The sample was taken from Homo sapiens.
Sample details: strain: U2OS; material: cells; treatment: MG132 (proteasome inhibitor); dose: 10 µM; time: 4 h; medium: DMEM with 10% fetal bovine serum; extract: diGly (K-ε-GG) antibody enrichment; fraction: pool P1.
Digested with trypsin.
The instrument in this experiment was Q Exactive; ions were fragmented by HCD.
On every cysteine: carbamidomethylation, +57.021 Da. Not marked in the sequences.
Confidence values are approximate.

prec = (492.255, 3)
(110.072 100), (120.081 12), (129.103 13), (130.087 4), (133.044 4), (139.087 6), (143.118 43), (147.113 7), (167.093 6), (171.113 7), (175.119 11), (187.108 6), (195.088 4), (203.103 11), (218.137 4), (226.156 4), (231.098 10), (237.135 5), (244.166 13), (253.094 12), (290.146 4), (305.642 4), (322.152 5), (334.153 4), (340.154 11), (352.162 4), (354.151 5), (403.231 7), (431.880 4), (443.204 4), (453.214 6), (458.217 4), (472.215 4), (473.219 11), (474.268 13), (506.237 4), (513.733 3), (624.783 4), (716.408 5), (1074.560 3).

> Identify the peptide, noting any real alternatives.
GITEETQK(+114.04)ALDR
Chance of being right: 0.99
Runners-up: none close

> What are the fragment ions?
175.12 = y1, 290.15 = y2, 403.23 = y3, 474.27 = y4, 716.41 = y5, 1074.56 = y8, 171.11 = b2, 143.12 = a2, 244.17 = a3

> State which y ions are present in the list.
y1, y2, y3, y4, y5 and y8.

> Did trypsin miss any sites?
Count: 0.